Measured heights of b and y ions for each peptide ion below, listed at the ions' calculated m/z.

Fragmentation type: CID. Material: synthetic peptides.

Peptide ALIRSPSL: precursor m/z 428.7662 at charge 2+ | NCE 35
(672.404 1.00) = y6
(185.128 0.36) = b2
(559.320 0.27) = y5
(725.430 0.25) = b7
(363.219 0.22) = b7++
(541.346 0.14) = b5
(316.187 0.11) = y3
(393.248 0.11) = y7++
(403.219 0.11) = y4
(454.314 0.11) = b4
(336.706 0.09) = y6++
(298.213 0.08) = b3
(319.703 0.06) = b6++
(132.102 0.04) = y1
(219.134 0.03) = y2
(227.660 0.01) = b4++
(638.398 0.01) = b6

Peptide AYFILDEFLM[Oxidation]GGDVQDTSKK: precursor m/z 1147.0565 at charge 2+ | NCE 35
(1034.511 1.00) = y10
(977.490 0.87) = y9
(805.441 0.52) = y7
(1181.547 0.50) = y11
(1570.742 0.44) = y14
(1294.631 0.41) = y12
(999.482 0.37) = b8
(1441.699 0.37) = y13
(1112.566 0.31) = b9
(1685.769 0.30) = y15
(463.287 0.26) = y4
(1074.004 0.24) = b19++
(1030.006 0.22) = y18++
(1488.672 0.20) = b13
(852.414 0.19) = b7
(956.472 0.19) = y17++
(706.373 0.17) = y6
(899.930 0.17) = y16++
(382.176 0.15) = b3
(578.314 0.15) = y5
(723.371 0.15) = b6
(920.468 0.15) = y8
(1259.602 0.15) = b10
(495.260 0.11) = b4
(785.875 0.11) = y14++
(1587.740 0.11) = b14
(1798.853 0.11) = y16
(608.344 0.09) = b5
(843.388 0.09) = y15++
(1830.825 0.09) = b16
(1316.623 0.07) = b11
(1373.645 0.07) = b12
(362.240 0.06) = y3
(721.353 0.06) = y13++
(1715.799 0.06) = b15
(1111.538 0.04) = y19++
(1931.873 0.04) = b17
(647.819 0.02) = y12++
(1911.937 0.02) = y17

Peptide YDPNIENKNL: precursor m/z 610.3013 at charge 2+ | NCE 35
(471.256 1.00) = y8++
(544.754 0.21) = b9++
(941.505 0.16) = y8
(603.277 0.09) = b5
(279.098 0.07) = b2
(488.283 0.06) = y4
(974.458 0.05) = b8
(732.320 0.04) = b6
(617.325 0.03) = y5
(730.409 0.03) = y6
(246.145 0.02) = y2
(844.452 0.02) = y7
(846.363 0.02) = b7
(374.240 0.01) = y3
(490.193 0.01) = b4
(1088.501 0.01) = b9

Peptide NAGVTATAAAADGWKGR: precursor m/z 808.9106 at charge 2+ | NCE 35
(603.336 1.00) = y5
(931.474 0.79) = y9
(1275.644 0.78) = y13
(1103.559 0.76) = y11
(860.437 0.69) = y8
(1002.512 0.61) = y10
(716.371 0.49) = y15++
(789.400 0.48) = y7
(638.326 0.41) = y13++
(1174.596 0.39) = y12
(718.363 0.29) = y6
(1014.485 0.21) = b12
(757.384 0.15) = b9
(751.889 0.13) = y16++
(1257.586 0.13) = b14
(342.177 0.09) = b4
(360.235 0.09) = y3
(243.109 0.08) = b3
(687.860 0.08) = y14++
(552.283 0.07) = y11++
(546.315 0.06) = y4
(686.347 0.06) = b8
(828.421 0.06) = b10
(899.458 0.06) = b11
(514.262 0.05) = b6
(587.802 0.05) = y12++
(615.310 0.05) = b7
(443.225 0.04) = b5
(1431.734 0.04) = y15
(232.140 0.03) = y2
(721.855 0.03) = b16++
(1374.712 0.03) = y14
(1385.681 0.03) = b15
(466.241 0.02) = y9++
(1442.702 0.02) = b16
(693.344 0.01) = b15++
(1071.506 0.01) = b13

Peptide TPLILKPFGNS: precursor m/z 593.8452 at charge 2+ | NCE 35
(762.414 1.00) = y7
(875.499 0.40) = y8
(425.276 0.39) = b4
(312.192 0.38) = b3
(543.321 0.31) = y10++
(763.508 0.30) = b7
(649.330 0.29) = y6
(988.583 0.22) = y9
(521.235 0.21) = y5
(484.302 0.17) = b9++
(538.360 0.16) = b5
(494.795 0.13) = y9++
(199.108 0.11) = b2
(541.324 0.06) = b10++
(666.455 0.05) = b6
(381.711 0.04) = y7++
(910.576 0.03) = b8
(967.598 0.02) = b9
(277.114 0.01) = y3
(424.183 0.01) = y4

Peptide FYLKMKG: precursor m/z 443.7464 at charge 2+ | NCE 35
(576.354 1.00) = y5
(311.139 0.33) = b2
(463.270 0.17) = y4
(406.230 0.13) = b6++
(739.417 0.13) = y6
(370.212 0.10) = y6++
(335.175 0.08) = y3
(424.223 0.05) = b3
(683.359 0.05) = b5
(552.318 0.03) = b4
(204.134 0.02) = y2
(342.183 0.02) = b5++
(288.681 0.01) = y5++

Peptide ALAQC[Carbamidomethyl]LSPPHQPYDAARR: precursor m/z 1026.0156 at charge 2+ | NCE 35
(1578.737 1.00) = b14
(1203.594 0.45) = b11
(473.294 0.39) = y4
(1876.912 0.25) = b17
(848.437 0.22) = y7
(654.334 0.14) = y11++
(1075.535 0.13) = b10
(1307.660 0.13) = y11
(938.476 0.11) = b9
(898.436 0.09) = y15++
(990.497 0.09) = y17++
(697.850 0.06) = y12++
(744.371 0.06) = b7
(1463.710 0.05) = b13
(754.392 0.04) = y13++
(825.391 0.04) = b15++
(834.407 0.04) = y14++
(933.955 0.04) = y16++
(976.496 0.04) = y8
(557.281 0.03) = y9++
(588.321 0.03) = y5
(657.339 0.03) = b6
(789.872 0.03) = b14++
(1210.608 0.03) = y10
(1394.692 0.03) = y12
(1649.774 0.03) = b15
(384.224 0.02) = b4
(402.257 0.02) = y3
(544.255 0.02) = b5
(841.424 0.02) = b8
(860.909 0.02) = b16++
(1113.555 0.02) = y9
(1507.776 0.02) = y13
(1667.807 0.02) = y14
(1720.811 0.02) = b16
(602.301 0.01) = b11++
(732.359 0.01) = b13++